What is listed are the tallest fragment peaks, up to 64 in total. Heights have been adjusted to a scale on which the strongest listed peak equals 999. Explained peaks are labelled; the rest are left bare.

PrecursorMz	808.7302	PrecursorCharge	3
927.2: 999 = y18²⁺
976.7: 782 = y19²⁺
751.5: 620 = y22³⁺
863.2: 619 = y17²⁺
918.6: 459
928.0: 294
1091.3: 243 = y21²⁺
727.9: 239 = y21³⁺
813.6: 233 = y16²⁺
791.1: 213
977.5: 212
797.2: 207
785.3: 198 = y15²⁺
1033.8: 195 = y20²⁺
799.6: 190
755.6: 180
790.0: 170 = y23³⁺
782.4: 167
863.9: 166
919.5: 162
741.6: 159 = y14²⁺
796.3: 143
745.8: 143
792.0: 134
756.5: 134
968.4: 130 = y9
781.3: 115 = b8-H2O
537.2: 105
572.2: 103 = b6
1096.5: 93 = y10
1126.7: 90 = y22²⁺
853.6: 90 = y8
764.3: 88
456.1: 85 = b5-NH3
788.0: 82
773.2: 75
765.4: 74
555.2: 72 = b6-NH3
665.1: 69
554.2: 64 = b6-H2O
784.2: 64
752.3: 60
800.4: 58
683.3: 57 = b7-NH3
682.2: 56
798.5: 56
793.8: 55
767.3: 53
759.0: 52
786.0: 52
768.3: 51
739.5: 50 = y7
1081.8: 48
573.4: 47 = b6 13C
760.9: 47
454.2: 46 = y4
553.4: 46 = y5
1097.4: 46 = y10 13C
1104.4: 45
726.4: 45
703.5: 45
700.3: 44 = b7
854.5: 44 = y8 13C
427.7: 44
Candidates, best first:
* GDAN(deam)NVQVGSGTNIQDNSVVHVAK | 0.55
* GDANN(deam)VQVGSGTNIQDNSVVHVAK | 0.40
Observed mass: 2423.169 Da

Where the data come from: Cleavage enzyme: trypsin. Fragmented by CID. Fragment tolerance: 0.5 m/z.